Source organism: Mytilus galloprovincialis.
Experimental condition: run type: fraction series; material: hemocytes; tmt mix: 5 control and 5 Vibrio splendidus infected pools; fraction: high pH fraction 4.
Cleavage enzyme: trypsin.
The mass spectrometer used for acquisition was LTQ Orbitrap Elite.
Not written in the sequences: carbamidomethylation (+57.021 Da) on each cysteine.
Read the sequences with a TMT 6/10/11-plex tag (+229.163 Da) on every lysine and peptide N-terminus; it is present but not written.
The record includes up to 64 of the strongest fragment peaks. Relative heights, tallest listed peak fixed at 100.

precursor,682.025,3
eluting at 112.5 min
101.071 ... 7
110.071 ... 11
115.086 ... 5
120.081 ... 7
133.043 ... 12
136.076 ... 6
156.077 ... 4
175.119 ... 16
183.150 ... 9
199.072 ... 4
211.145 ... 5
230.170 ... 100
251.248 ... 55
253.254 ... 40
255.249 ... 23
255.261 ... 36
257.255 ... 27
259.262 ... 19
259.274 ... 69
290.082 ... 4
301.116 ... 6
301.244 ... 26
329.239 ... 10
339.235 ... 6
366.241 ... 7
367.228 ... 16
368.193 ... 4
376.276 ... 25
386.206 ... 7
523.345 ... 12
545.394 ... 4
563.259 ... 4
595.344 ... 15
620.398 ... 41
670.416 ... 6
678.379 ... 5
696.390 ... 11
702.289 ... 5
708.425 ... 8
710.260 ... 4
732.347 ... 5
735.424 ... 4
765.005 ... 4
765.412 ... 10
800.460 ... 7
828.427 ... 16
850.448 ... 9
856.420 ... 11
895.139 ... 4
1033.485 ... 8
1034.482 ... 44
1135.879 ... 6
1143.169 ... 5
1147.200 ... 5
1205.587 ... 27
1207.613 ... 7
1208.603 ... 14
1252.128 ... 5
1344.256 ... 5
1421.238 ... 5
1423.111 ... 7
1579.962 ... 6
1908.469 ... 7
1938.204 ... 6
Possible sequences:
1) HIDTCLPQDDPFK - near certain, 99%
Modified residues: only the fixed ones
Chemical formula: C85[13C]8H144N20[15N]2O27S
Backbone bonds with an ion: 9 of 12
Fragment ions: 101.071 imm. Q, 110.071 imm. H, 120.081 imm. F, 133.043 imm. C(cam), 230.170 intact tag, 339.235 a_1, 367.228 b_1, 376.276 y_1, 523.345 y_2, 595.344 b_3, 620.398 y_3, 678.379 b_4-H2O, 696.390 b_4, 735.424 y_4, 828.427 a_5, 850.448 y_5, 856.420 b_5